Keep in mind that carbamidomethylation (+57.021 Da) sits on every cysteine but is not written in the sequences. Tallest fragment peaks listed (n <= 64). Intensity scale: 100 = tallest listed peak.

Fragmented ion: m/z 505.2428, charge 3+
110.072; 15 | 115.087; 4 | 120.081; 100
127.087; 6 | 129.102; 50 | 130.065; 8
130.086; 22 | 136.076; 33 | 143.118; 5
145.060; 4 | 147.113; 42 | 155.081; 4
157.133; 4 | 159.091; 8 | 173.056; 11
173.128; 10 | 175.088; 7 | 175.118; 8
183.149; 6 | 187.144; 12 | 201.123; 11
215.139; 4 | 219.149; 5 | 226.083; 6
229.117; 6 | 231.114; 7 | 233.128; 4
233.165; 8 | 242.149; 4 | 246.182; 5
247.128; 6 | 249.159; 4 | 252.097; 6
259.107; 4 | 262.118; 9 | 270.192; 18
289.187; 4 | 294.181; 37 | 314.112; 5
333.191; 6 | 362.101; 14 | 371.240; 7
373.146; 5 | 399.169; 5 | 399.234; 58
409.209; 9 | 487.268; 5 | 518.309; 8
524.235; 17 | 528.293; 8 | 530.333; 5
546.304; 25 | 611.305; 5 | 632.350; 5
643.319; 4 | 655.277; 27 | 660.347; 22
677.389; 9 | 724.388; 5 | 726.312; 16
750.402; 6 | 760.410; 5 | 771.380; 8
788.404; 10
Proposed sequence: RLEFNQAMDDFK
P(correct): 99%
Modified residues: none; Formula: C66H100N18O21S; Intensity explained: 65%; Bond coverage: 10 of 11; Protein: CUE domain-containing protein 1 (CUEDC1, Q9NWM3); Precursor neutral mass: 1512.707 Da; Order not fixed by the main ion series: R1-L2
Labelled peaks:
| m/z | ion |
|---|---|
| 120.081 | immonium F |
| 127.087 | b2-NH3++ |
| 129.102 | y1-H2O |
| 130.086 | y1-NH3 |
| 147.113 | y1 |
| 262.118 | int(FN) |
| 270.192 | b2 |
| 294.181 | y2 |
| 362.101 | int(MDD) |
| 371.240 | a3 |
| 399.234 | b3 |
| 409.209 | y3 |
| 518.309 | a4 |
| 524.235 | y4 |
| 528.293 | b4-H2O |
| 546.304 | b4 |
| 632.350 | a5 |
| 643.319 | b5-NH3 |
| 655.277 | y5 |
| 660.347 | b5 |
| 726.312 | y6 |
| 760.410 | a6 |
| 771.380 | b6-NH3 |
| 788.404 | b6 |

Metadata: The biological source of the sample is Homo sapiens. Recorded for this sample: material: cell line; strain: OVKATE. Protease used: trypsin. Fragmentation = HCD.